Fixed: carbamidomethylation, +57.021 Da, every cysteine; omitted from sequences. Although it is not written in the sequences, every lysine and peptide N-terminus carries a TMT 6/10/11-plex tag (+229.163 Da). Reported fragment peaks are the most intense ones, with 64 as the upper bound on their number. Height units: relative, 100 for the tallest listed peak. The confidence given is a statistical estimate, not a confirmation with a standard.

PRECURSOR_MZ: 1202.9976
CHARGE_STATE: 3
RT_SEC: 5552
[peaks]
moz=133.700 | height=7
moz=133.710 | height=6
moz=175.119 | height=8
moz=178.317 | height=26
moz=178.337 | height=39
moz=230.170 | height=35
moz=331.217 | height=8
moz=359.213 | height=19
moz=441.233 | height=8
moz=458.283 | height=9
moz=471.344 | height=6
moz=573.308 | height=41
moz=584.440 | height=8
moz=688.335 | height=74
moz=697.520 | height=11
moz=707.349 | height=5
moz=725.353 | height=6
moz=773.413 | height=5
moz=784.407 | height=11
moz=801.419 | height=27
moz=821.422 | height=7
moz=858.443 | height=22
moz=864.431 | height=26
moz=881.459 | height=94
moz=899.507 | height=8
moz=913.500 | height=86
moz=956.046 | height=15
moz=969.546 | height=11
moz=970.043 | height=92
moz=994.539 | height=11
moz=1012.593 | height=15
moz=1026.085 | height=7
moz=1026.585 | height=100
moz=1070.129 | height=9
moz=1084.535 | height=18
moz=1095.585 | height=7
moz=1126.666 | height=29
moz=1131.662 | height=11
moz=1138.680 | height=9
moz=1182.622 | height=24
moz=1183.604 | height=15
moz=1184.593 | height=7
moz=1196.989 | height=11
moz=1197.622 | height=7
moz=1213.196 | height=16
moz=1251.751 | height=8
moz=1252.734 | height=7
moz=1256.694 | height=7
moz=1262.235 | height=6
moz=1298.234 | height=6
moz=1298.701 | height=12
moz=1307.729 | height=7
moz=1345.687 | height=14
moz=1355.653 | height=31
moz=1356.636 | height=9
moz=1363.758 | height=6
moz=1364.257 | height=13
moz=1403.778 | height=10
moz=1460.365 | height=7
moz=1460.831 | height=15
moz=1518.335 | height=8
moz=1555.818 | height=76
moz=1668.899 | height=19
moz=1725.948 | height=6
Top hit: EVDDLGPEVGDIKIIPLYSTLPPQQQQR
Certainty: 99%
Not ruled out: -
Elemental formula: C156[13C]8H266N38[15N]2O50
Calculated mass: 3605.9711 Da
Mass error: -0.0 ppm
Cleavages seen: 21 of 27
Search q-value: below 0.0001
Protein's organism: Homo sapiens
Order not fixed by the main ion series: P7-E8, G10-D11, P16-L17
Peak labels:
175.119: y(1)
784.407: y(6)
881.459: y(7)
441.233: y(7)++
994.539: y(8)
1095.585: y(9)
1182.622: y(10)
1345.687: y(11)
1555.818: y(13)
1668.899: y(14)
1070.129: y(16)++
1126.666: y(17)++
1262.235: y(20)++
1403.778: y(23)++
359.213: b(1)
458.283: b(2)
573.308: b(3)
688.335: b(4)
801.419: b(5)
858.443: b(6)
1084.535: b(8)
1183.604: b(9)
1355.653: b(11)
913.500: b(13)++
970.043: b(14)++
1026.585: b(15)++
1131.662: b(17)++
1213.196: b(18)++
1256.694: b(19)++
1363.758: b(21)++
1460.831: b(23)++
864.431: y(7)-NH3
1298.701: b(20)-NH3++
331.217: a(1)
1196.989: parent-H2O+++
697.520: internal-IKII
707.349: internal-PPQQQQ
230.170: cleaved tag
1364.257: b(21)++ isotope

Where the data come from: Taxon: Homo sapiens. Conditions of this sample: material: cultured cells. Enzymatic digestion was performed using trypsin. MS2 spectra: HCD, acquired on Orbitrap Fusion Lumos.